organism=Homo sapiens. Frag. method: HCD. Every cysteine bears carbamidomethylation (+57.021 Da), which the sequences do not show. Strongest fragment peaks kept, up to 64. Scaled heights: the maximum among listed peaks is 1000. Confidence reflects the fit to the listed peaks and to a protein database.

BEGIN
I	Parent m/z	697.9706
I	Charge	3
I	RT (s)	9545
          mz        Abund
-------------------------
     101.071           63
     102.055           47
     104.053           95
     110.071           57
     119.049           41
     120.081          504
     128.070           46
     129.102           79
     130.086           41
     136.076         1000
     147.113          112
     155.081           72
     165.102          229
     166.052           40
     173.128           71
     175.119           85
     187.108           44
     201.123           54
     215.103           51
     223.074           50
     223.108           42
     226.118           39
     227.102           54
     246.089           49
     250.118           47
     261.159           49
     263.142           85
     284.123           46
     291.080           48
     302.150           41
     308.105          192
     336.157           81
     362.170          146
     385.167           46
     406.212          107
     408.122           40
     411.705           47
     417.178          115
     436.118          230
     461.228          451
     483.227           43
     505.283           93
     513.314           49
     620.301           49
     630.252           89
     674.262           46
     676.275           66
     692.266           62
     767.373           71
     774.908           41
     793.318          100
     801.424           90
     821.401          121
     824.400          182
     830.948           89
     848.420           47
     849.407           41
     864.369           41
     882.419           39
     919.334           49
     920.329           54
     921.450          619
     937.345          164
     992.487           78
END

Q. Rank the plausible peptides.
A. FCPEGTMNYAPGFDVCVK - 0.99

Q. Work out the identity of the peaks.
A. 136.076 Y immonium, 921.450 y8, 120.081 F immonium, 461.228 y8++, 308.105 b2, 824.400 y7, 937.345 b8, 362.170 int(FDV), 417.178 int(PGFD), 147.113 y1, 406.212 y3, 104.053 M immonium, 505.283 y4, 630.252 int(PEGTMN), 129.102 y1-H2O, 992.487 y9, 155.081 int(PG), 767.373 y6, 676.275 int(PGFDVC), 692.266 b6, 920.329 b8-NH3, 227.102 int(PE), 215.103 int(DV), 919.334 b8-H2O, 620.301 y5, 246.089 int(MN), 102.055 E immonium, 284.123 int(PEG), 674.262 b6-H2O, 187.108 int(DV-CO), 130.086 y1-NH3, 302.150 int(PGF), 226.118 int(APG)

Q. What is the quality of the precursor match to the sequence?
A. Error in ppm: 0.0 (calculated m/z 697.9706).

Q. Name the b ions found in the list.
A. b2, b6 and b8.